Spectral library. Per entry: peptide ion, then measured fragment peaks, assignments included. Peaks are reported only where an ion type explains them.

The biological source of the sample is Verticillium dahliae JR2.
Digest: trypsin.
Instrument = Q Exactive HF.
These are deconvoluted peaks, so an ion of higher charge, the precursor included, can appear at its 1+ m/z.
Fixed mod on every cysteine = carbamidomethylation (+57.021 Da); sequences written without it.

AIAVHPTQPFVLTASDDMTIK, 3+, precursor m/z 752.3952
157.134	17	a2
185.129	11	b2
274.103	15	internal-ASD
308.170	5	internal-AVH
318.092	4	internal-SDD
344.200	3	internal-PFV
361.245	10	y3
409.730	5	b8(2+)
458.255	6	b9(2+)
464.297	4	a5
492.290	29	b5
531.792	10	b10(2+)
581.328	5	b11(2+)
607.317	4	y5
783.407	6	y14(2+)
800.436	5	b8-H2O
809.375	44	y7
818.455	100	b8
880.402	50	y8
963.461	3	y9-H2O
981.462	41	y9
1062.568	43	b10
1094.539	45	y10
1161.645	23	b11
1193.608	10	y11
Assignment confidence: 99%

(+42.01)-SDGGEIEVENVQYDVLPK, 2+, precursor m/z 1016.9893
147.113	10	y1
173.056	4	internal-DG
183.150	2	internal-LP-CO
187.072	10	internal-GE
201.124	2	internal-EV-CO
211.107	1	internal-EV-H2O
211.144	2	internal-LP
215.139	5	internal-EI-CO
226.156	10	y2-H2O
227.066	17	b2-H2O
228.135	2	internal-VQ
229.119	3	internal-EV
230.079	8	internal-DGG
243.134	11	internal-EI
244.094	19	internal-EN
244.166	68	y2
245.077	6	b2
284.088	5	b3-H2O
300.155	3	internal-GEI
302.098	56	b3
325.152	4	internal-VEN-H2O
331.125	5	a4
341.110	28	b4-H2O
343.162	6	internal-VEN
357.176	2	internal-GGEI
357.249	31	y3
359.120	100	b4
372.178	2	internal-EIE
378.168	2	internal-YDV
407.157	7	internal-QYD
429.199	2	internal-GEIE
456.318	11	y4
460.169	4	a5
470.152	26	b5-H2O
472.204	5	internal-EVEN
488.162	97	b5
506.227	7	internal-VQYD
573.247	2	a6
583.234	7	b6-H2O
601.246	38	b6
712.279	5	b7-H2O
730.289	27	b7
734.410	14	y6
811.345	2	b8-H2O
829.360	9	b8
844.449	2	y7-H2O
845.439	4	y7-NH3
862.470	24	y7
961.537	10	y8
1075.575	27	y9
1171.514	23	b11
1186.605	3	y10-H2O
1204.620	45	y10
1303.688	37	y11
1415.704	7	y12-NH3
1432.732	49	y12
1545.824	12	y13
Assignment confidence: 99%